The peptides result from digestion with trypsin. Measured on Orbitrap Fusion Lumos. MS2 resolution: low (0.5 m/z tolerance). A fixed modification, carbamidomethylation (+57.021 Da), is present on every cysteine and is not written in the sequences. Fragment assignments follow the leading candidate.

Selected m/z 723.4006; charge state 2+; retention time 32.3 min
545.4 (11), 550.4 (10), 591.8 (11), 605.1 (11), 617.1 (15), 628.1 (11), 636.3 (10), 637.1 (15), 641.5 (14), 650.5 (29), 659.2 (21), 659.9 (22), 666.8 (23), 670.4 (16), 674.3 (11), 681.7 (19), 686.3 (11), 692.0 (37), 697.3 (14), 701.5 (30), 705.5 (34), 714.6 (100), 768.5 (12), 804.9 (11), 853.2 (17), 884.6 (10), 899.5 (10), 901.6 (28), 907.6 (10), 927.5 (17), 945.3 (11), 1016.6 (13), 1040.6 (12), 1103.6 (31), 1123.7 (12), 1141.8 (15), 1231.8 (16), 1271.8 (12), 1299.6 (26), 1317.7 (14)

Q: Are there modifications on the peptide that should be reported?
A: None to report.

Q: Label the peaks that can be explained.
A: 545.4 -> b5, 701.5 -> b6, 714.6 -> p-H2O++, 884.6 -> y8-NH3, 901.6 -> y8, 927.5 -> b8, 1016.6 -> y9, 1040.6 -> b9, 1103.6 -> y10, 1123.7 -> b10-H2O, 1141.8 -> b10, 1231.8 -> y11, 1271.8 -> a12

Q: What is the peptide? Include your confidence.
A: LTKSDRPELTSAK - confident

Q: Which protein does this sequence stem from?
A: Electron transfer flavoprotein subunit alpha (ETFA, A0ABM5EYY4), residues 213 to 225.

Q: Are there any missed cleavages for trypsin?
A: 1 skipped, after K3.